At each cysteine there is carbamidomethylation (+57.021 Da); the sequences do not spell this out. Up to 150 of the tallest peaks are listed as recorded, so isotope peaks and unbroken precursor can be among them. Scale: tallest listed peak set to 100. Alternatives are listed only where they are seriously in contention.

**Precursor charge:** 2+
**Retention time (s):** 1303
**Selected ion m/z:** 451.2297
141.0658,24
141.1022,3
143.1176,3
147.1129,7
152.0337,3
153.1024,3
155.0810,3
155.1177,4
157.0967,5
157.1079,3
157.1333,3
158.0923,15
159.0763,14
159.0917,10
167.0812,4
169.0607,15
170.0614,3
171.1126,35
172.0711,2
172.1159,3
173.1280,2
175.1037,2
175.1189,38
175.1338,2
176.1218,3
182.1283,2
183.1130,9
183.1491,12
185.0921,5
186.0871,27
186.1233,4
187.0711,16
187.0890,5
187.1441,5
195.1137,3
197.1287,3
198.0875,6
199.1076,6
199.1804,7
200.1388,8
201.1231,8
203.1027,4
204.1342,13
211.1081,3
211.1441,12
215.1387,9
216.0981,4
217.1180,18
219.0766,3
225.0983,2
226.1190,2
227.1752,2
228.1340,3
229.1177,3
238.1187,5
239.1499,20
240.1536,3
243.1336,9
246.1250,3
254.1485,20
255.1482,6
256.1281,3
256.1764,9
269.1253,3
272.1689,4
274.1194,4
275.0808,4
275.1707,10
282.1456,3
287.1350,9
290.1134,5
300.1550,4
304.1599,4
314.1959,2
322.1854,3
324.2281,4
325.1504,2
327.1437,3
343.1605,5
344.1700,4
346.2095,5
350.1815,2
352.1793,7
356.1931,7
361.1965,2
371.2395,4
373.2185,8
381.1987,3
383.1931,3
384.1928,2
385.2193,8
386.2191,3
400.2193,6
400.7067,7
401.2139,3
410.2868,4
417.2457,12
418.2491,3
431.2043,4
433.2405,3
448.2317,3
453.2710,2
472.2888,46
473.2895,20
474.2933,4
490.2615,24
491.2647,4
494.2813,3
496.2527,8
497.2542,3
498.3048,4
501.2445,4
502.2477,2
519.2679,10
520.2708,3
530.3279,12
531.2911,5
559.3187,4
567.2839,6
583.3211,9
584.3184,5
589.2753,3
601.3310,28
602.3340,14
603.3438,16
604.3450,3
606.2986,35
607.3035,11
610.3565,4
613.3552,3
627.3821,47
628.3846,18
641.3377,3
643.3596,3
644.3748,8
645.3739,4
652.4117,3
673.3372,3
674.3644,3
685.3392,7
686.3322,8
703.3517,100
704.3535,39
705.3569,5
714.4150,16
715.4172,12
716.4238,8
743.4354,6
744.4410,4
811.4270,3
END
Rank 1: TPPSASWR
Est. probability: 99%
Modifications: none; Monoisotopic mass: 900.4454 Da; Precursor error: -0.6 ppm; Bond coverage: 7 of 7; From protein: Pre-mRNA-splicing factor srp1 (MMYC01_210192, A0A175VNZ4); Position in protein: 84-91; Species: Madurella mycetomatis; Observed mass: 900.445 Da
Interpreted peaks: y_1-H2O 157.1079, y_1-NH3 158.0923, imm. W 159.0917, a_2 171.1126, a_2 13C 172.1159, y_1 175.1189, y_1 13C 176.1218, b_2 199.1076, internal PSA-H2O 238.1187, internal PSA 256.1281, internal PPS 282.1456, internal PSAS 343.1605, y_2-NH3 344.1700, y_6++ 352.1793, y_2 361.1965, b_4 383.1931, y_7++ 400.7067, y_3-NH3 431.2043, y_3 448.2317, y_4 519.2679, y_4 13C 520.2708, y_5-NH3 589.2753, y_5 606.2986, y_5 13C 607.3035, y_6-H2O 685.3392, y_6-NH3 686.3322, y_6 703.3517, y_6 13C 704.3535, y_6 13C2 705.3569

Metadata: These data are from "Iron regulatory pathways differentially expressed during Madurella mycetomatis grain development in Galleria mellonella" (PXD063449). The sample material stems from Madurella mycetomatis. Recorded for this sample: strain: MM55; material: mycelia; treatment: iron limitation; time: 7 days; medium: iron-deplete yeast nitrogen base with glucose and glutamine, pH 6.5; extract: SDS lysate, FASP tryptic digest. Enzyme used for proteolysis: trypsin. Acquisition details: instrument Q Exactive, fragmentation HCD.